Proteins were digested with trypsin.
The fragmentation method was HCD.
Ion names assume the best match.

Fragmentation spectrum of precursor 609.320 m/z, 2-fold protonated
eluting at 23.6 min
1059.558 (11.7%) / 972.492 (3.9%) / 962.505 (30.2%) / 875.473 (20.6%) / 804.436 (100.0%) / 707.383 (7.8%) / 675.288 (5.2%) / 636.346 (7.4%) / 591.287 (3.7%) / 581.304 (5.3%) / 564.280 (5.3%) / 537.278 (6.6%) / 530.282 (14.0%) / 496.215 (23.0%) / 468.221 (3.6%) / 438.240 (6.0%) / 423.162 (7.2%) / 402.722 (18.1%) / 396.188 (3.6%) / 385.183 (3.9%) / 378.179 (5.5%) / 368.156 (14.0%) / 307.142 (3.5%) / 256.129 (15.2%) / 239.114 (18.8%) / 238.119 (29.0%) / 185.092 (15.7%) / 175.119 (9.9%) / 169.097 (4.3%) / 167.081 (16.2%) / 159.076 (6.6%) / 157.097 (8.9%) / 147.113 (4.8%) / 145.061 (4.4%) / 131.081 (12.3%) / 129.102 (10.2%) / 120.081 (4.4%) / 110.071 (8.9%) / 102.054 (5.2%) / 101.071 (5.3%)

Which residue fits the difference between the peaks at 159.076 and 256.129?
The observed gap, 97.053, agrees with the residue mass of proline (P), 97.053.

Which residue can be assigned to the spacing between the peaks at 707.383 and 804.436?
The spacing of 97.053 matches proline (P), whose residue mass is 97.053.

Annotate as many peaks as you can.
101.071 = Imm-Q, 120.081 = Imm-F, 131.081 = a2, 157.097 = int PS-28, 159.076 = b2, 167.081 = int PS-18, 169.097 = int AP, 175.119 = y1, 185.092 = int PS, 238.119 = b3-18, 256.129 = b3, 396.188 = b5-18, 402.722 = y7(2+), 438.240 = y8(2+), 530.282 = y10(2+), 537.278 = y4, 564.280 = b7-18, 636.346 = y5, 707.383 = y6, 804.436 = y7, 875.473 = y8, 962.505 = y9, 1059.558 = y10

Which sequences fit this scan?
SAPSAPAVQSFR
Estimated probability: 0.99

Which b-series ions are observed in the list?
b2 and b3.

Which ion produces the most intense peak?
Identity of m/z 804.436: y7 - the last 7 residues (PAVQSFR), charge 1+.

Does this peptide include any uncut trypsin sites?
There are none.

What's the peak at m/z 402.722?
The ion at m/z 402.722 is y7(2+), corresponding to the last 7 residues (PAVQSFR), charge 2+.